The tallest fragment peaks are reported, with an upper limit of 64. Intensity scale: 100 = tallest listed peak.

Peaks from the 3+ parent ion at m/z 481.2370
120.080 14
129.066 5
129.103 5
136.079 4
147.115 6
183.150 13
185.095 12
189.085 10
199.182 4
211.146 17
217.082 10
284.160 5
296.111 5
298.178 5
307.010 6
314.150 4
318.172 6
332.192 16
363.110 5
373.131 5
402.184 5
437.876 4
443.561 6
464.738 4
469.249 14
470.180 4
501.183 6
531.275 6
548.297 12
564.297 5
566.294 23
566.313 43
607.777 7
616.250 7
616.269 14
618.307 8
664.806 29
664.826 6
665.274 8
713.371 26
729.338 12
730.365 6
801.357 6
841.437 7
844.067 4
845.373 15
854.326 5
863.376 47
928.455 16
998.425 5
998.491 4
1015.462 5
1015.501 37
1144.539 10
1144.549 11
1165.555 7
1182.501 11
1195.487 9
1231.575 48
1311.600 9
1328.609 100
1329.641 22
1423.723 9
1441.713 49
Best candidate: LPSESSQFPHGQK - 99%
Monoisotopic mass: 1440.6997 Da
Intensity explained: 58%
Bond coverage: 11 of 12
Residues the ladder does not order: G11-Q12
Identified fragments: 147.115 y1; 332.192 y3; 469.249 y4; 566.313 y5; 713.371 y6; 841.437 y7; 928.455 y8; 464.738 y8^2; 1015.501 y9; 1144.539 y10; 1231.575 y11; 1328.609 y12; 664.806 y12^2; 211.146 b2; 298.178 b3; 729.338 b7; 129.103 y1-H2O; 607.777 y11-NH3^2; 1311.600 y12-NH3; 183.150 a2; 1441.713 p; 217.082 internal SE; 120.080 immonium F

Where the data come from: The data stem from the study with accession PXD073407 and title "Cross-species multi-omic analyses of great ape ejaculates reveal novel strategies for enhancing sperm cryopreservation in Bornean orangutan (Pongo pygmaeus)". Organisms in this study: Pan troglodytes and Pongo pygmaeus. Experimental condition: material: seminal plasma. Proteolysis: trypsin. Data were collected on Orbitrap Fusion.